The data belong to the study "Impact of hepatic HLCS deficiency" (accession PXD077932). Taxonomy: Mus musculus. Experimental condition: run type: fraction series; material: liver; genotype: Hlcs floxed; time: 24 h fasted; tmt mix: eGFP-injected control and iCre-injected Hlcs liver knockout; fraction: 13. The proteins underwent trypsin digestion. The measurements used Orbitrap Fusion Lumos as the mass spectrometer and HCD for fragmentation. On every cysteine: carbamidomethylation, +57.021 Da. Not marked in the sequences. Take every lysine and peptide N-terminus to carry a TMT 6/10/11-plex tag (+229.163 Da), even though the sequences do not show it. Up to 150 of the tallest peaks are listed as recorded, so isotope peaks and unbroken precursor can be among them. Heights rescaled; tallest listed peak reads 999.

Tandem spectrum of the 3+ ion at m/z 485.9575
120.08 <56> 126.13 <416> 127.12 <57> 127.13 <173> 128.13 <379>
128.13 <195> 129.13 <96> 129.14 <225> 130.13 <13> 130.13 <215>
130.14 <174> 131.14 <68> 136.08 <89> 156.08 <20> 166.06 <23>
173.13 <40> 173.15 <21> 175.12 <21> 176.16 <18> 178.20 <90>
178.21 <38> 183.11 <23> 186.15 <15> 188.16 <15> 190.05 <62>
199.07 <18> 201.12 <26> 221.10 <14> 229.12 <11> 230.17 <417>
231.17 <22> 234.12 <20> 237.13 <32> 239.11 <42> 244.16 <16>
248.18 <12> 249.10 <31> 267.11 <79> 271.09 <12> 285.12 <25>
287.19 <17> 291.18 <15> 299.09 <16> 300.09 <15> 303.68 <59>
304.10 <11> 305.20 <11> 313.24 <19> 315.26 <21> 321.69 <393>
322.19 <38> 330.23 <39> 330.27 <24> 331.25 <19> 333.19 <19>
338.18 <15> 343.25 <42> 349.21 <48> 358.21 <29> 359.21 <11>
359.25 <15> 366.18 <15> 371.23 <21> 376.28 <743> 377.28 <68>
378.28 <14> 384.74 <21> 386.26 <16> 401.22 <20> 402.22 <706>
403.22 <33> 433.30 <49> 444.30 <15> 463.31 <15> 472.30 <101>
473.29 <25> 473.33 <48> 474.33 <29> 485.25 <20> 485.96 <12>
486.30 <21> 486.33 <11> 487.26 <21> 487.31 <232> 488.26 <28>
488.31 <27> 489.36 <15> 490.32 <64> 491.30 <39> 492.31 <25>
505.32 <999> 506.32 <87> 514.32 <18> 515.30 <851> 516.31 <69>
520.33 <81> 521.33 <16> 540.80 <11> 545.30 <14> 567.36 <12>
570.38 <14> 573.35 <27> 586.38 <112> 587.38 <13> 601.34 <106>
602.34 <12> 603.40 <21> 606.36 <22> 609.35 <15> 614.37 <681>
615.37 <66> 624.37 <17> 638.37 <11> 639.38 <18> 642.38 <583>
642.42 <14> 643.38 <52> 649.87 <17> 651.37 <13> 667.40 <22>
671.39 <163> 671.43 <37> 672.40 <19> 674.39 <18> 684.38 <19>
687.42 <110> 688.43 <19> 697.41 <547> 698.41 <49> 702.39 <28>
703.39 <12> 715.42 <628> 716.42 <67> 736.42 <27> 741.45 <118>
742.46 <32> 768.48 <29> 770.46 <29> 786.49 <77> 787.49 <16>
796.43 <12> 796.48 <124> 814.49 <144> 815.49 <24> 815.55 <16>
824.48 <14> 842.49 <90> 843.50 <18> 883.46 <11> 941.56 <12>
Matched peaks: y1 +K at 376.28; y2 +E at 505.32; y3 +H at 642.38; y3^2+ at 321.69; y4 +V at 741.45; y4^2+ at 371.23; y5 +T at 842.49; y6 +V at 941.56; b1 +G at 287.19; b2 +D at 402.22; b3 +I at 515.30; b4 +V at 614.37; b5 +T at 715.42; b6 +V at 814.49; b8^2+ +HE at 540.80; y1-NH3 at 359.25; y2-H2O at 487.31; y2-H2O^2+ at 244.16; y3-H2O at 624.37; y5-H2O at 824.48; b5-H2O at 697.41; b6-H2O at 796.48; a4 at 586.38; a5 at 687.42; a6 at 786.49; precursor^3+ at 485.96; int. VT-CO at 173.13; int. VT-H2O at 183.11; int. VT at 201.12; int. DI at 229.12; int. VH at 237.13; int. HE-CO at 239.11; int. HE-H2O at 249.10; int. HE at 267.11; int. TVH at 338.18; int. VHE at 366.18; tag ion at 230.17; reporter ion at 126.13; reporter ion at 127.12; reporter ion at 127.13; reporter ion at 128.13; reporter ion at 128.13; reporter ion at 129.13; reporter ion at 129.14; reporter ion at 130.13; reporter ion at 130.13; reporter ion at 130.14; reporter ion at 131.14; tag ion M+1 at 231.17; y3^2+ M+1 at 322.19; y1 M+1 at 377.28; y1 M+2 at 378.28; b2 M+1 at 403.22; y2-H2O M+1 at 488.31; y2 M+1 at 506.32; b3 M+1 at 516.31; a4 M+1 at 587.38; b4 M+1 at 615.37; y3 M+1 at 643.38; a5 M+1 at 688.43; b5-H2O M+1 at 698.41; b5 M+1 at 716.42; a6 M+1 at 787.49; b6 M+1 at 815.49; y5 M+1 at 843.50
Likeliest peptide: GDIVTVHEK - high
PTMs: only the fixed ones
Molecular formula: C59[13C]8H112N14[15N]2O19
Calculated monoisotopic mass: 1454.8499 Da
Precursor mass error: +0.5 ppm
Intensity explained: 81%
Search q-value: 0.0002
From protein: Nostrin (Nostrin, Q6WKZ7)
Location: 462-470
Order not shown by the fragments: none